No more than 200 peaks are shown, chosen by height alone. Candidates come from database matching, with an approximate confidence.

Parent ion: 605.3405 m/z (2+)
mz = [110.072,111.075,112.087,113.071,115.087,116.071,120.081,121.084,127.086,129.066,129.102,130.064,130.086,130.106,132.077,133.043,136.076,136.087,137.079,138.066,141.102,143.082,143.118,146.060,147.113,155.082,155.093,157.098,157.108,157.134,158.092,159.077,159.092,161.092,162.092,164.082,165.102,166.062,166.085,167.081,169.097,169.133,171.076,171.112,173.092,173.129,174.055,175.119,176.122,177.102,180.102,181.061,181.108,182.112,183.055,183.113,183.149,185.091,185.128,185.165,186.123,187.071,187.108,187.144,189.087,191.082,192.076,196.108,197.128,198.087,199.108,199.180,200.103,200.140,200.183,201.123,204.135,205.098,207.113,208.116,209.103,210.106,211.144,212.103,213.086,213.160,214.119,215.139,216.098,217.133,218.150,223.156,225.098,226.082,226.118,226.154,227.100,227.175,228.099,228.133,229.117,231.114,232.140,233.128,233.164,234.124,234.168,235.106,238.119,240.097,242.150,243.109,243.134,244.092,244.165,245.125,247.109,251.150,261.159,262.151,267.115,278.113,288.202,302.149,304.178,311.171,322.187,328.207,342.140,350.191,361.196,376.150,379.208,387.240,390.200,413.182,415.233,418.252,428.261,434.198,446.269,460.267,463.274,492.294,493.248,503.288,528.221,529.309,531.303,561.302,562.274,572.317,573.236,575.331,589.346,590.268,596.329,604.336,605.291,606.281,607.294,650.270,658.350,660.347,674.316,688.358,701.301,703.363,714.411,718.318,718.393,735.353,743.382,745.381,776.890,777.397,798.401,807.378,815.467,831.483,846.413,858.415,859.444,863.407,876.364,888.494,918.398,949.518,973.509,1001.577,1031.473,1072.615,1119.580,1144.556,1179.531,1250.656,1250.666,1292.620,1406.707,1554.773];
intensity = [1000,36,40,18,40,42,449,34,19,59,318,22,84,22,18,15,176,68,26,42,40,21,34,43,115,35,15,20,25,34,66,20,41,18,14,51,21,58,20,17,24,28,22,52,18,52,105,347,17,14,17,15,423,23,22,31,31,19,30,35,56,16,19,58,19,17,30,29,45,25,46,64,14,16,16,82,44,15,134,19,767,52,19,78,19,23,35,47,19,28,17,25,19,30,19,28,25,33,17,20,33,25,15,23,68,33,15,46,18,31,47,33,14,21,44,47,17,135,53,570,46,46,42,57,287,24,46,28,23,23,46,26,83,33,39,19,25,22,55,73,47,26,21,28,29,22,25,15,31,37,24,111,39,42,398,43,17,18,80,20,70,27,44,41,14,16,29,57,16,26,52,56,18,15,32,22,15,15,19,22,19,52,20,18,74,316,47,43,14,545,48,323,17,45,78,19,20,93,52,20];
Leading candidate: HALGLEPGFIR (firm)
Molecular formula: C56H88N16O14 | Precursor error: -0.1 ppm | Intensity explained: 49% | Backbone bonds with an ion: 9 of 10 | Residues whose order the peaks leave open: G8-F9
Peak assignments: y1 at 175.119, y2 at 288.202, y5 at 589.346, y8 at 888.494, y9 at 1001.577, y10 at 1072.615, b2 at 209.103, b3 at 322.187, b4 at 379.208, b5 at 492.294, b6++ at 311.171, b7 at 718.393, y1-H2O at 157.108, y1-NH3 at 158.092, y5-NH3 at 572.317, b3-H2O at 304.178, b4-H2O at 361.196, a2 at 181.108, parent-H2O++ at 596.329, int PG-CO at 127.086, int LG-CO at 143.118, int PG at 155.082, int AL-CO at 157.134, int LG at 171.112, int GF-CO at 177.102, int AL at 185.128, int GF at 205.098, int LE-CO at 215.139, int FI-CO at 233.164, int ALG at 242.150, int LE at 243.134, int FI at 261.159, int PGF at 302.149, int PGFI at 415.233, Imm-H at 110.072, Imm-R-NH3 at 112.087, Imm-F at 120.081, Imm-H isotope at 111.075, Imm-F isotope at 121.084, y1 isotope at 176.122, a2 isotope at 182.112, b2 isotope at 210.106, int FI-CO isotope at 234.168

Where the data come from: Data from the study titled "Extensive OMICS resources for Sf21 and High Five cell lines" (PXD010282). Species in the dataset: Spodoptera frugiperda and Trichoplusia ni. Recorded for this sample: strain: Sf21; material: cells; extract: tryptic peptides, high pH reversed-phase prefractionated; method: MaxQuant Andromeda peak list, HCD FTMS. Cleavage enzyme: trypsin. Peaks come from MaxQuant's processed lists, in which most multiply charged fragments are given as 1+.